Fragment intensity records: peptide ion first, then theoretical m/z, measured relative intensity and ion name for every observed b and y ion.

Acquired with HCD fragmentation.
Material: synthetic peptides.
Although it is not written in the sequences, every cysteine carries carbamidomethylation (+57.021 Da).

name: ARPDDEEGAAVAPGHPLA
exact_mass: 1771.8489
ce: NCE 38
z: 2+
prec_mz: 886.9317
mzs: [203.139,228.146,300.192,437.251,440.225,471.202,506.720,555.252,556.254,591.325,662.362,684.295,737.339,813.337,870.359,941.396,1012.433,1111.501,1182.539,1336.613,1473.672]
intensities: [264,167,811,101,665,325,229,699,157,296,94,102,72,218,133,282,797,624,999,676,216]
ann: ["y2","b2","y3","y4","b4","b9^2","b10^2","b5","b11^2","y6","y7","b6","b15^2","b7","b8","b9","b10","b11","b12","b14","b15"]

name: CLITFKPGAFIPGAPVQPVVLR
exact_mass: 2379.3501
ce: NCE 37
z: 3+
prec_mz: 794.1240
mzs: [175.119,274.122,288.203,292.200,356.229,382.212,387.206,387.271,454.290,486.340,488.254,489.808,566.846,583.393,635.322,711.451,763.417,810.520,907.572,917.491,978.609,988.528,1035.631,1132.684,1135.597,1245.768,1248.681,1617.948]
intensities: [234,688,89,10,17,20,275,64,190,35,110,30,101,736,44,323,34,161,927,15,84,44,249,999,102,21,36,44]
ann: ["y1","b2","y2","y5^2","y6^2","b6^2","b3","y3","y8^2","y4","b4","y9^2","y11^2","y5","b5","y6","b6","y7","y8","b8","y9","b9","y10","y11","b10","y12","b11","y16"]

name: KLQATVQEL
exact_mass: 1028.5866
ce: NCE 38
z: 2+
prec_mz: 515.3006
mzs: [132.102,370.245,441.282,542.330,641.398,769.457]
intensities: [999,184,183,302,414,173]
ann: ["y1","b3","b4","b5","b6","b7"]

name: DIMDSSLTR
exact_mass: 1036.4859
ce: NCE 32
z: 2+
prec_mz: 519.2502
mzs: [175.119,229.118,276.167,360.159,389.251,476.283,563.315,678.342,809.382]
intensities: [129,232,32,12,34,83,461,592,999]
ann: ["y1","b2","y2","b3","y3","y4","y5","y6","y7"]

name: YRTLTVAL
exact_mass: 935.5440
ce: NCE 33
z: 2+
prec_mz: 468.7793
mzs: [132.102,203.139,302.207,318.179,320.172,367.713,421.219,534.303,635.351,734.420,805.457]
intensities: [740,553,7,32,50,7,34,82,622,999,630]
ann: ["y1","y2","y3","b5^2","b2","b6^2","b3","b4","b5","b6","b7"]

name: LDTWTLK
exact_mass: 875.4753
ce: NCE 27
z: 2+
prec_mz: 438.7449
mzs: [147.113,229.118,260.197,324.689,330.166,361.245,547.324,617.293,648.372,763.398]
intensities: [101,390,90,27,28,179,150,13,845,999]
ann: ["y1","b2","y2","y5^2","b3","y3","y4","b5","y5","y6"]

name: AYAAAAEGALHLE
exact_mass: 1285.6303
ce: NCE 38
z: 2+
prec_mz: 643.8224
mzs: [148.060,235.108,261.145,306.145,377.182,398.203,448.219,511.287,582.325,639.346,768.389,839.426,910.463,981.500,1052.537]
intensities: [399,999,71,681,148,626,39,133,53,146,138,149,165,86,76]
ann: ["y1","b2","y2","b3","b4","y3","b5","y4","y5","y6","y7","y8","y9","y10","y11"]

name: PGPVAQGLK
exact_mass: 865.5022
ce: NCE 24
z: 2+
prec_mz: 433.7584
mzs: [147.113,155.081,252.134,317.218,351.203,356.721,385.232,422.240,445.277,516.314,607.320,615.382,712.435,720.404,769.457]
intensities: [152,372,31,51,69,999,113,47,60,219,47,107,434,50,617]
ann: ["y1","b2","b3","y3","b4","y7^2","y8^2","b5","y4","y5","b7","y6","y7","b8","y8"]

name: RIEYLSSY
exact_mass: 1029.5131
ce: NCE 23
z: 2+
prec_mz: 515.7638
mzs: [182.081,269.113,270.192,281.653,338.195,356.145,381.711,399.235,425.227,469.229,562.298,632.293,675.382,761.335,762.414,849.446]
intensities: [999,866,17,5,66,176,46,96,4,18,288,14,930,3,941,885]
ann: ["y1","y2","b2","b4^2","b5^2","y3","b6^2","b3","b7^2","y4","b4","y5","b5","y6","b6","b7"]

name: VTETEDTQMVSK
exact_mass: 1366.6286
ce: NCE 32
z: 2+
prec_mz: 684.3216
mzs: [147.113,201.123,234.145,330.166,333.213,431.214,464.254,592.312,693.360,808.387,937.430,1038.477,1167.520,1268.568]
intensities: [200,606,714,104,279,57,306,137,389,575,514,999,708,308]
ann: ["y1","b2","y2","b3","y3","b4","y4","y5","y6","y7","y8","y9","y10","y11"]

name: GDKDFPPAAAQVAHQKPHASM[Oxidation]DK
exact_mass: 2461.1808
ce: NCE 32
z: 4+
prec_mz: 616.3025
mzs: [147.113,330.653,379.179,401.182,414.698,416.178,422.540,450.217,485.735,496.207,498.249,521.928,563.246,567.244,597.788,599.299,601.637,633.306,633.988,660.299,682.841,746.870,782.388,801.356,802.394,817.907,828.389,853.426,899.426,901.952,929.451,950.478,970.463,1057.510,1098.521]
intensities: [135,197,104,26,90,233,36,124,31,44,27,76,351,44,163,44,174,267,999,120,170,36,158,219,111,160,99,75,99,310,88,88,39,67,33]
ann: ["y1","b6^2","b7^2","y7^2","b8^2","b4","y11^3","b9^2","b10^2","y4","y13^3","y14^3","b5","y5","y10^2","b12^2","y17^3","y11^2","y18^3","b6","y12^2","y13^2","y14^2","y7","y22^3","y15^2","b8","y16^2","b9","y17^2","y8","y18^2","b10","y9","b11"]

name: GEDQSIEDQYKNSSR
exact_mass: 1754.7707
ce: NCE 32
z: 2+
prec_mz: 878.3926
mzs: [175.119,187.071,262.151,302.098,349.183,430.157,463.226,499.239,517.189,563.760,591.321,620.302,630.273,663.818,727.847,754.384,785.361,849.882,874.342,882.443,997.470,1126.512,1165.464,1239.596,1326.628,1569.714]
intensities: [143,261,100,228,270,122,545,51,190,64,297,123,82,270,219,347,254,33,58,524,559,999,27,433,482,42]
ann: ["y1","b2","y2","b3","y3","b4","y4","y8^2","b5","y9^2","y5","y10^2","b6","y11^2","y12^2","y6","y13^2","y14^2","b8","y7","y8","y9","b10","y10","y11","y13"]

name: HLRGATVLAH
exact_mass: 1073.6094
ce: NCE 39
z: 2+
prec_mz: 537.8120
mzs: [156.077,227.114,251.150,268.159,318.682,340.198,368.217,407.251,424.759,439.266,460.277,464.273,469.283,535.310,636.358,668.373,735.426,824.474,848.510,919.547,937.558]
intensities: [999,226,38,3,45,27,74,29,34,2,8,5,2,9,60,3,167,6,145,128,20]
ann: ["y1","y2","b2","b5^2","b6^2","y3","b7^2","b3","b8^2","y4","b9^2","b4","y9^2","b5","b6","y7","b7","y8","b8","b9","y9"]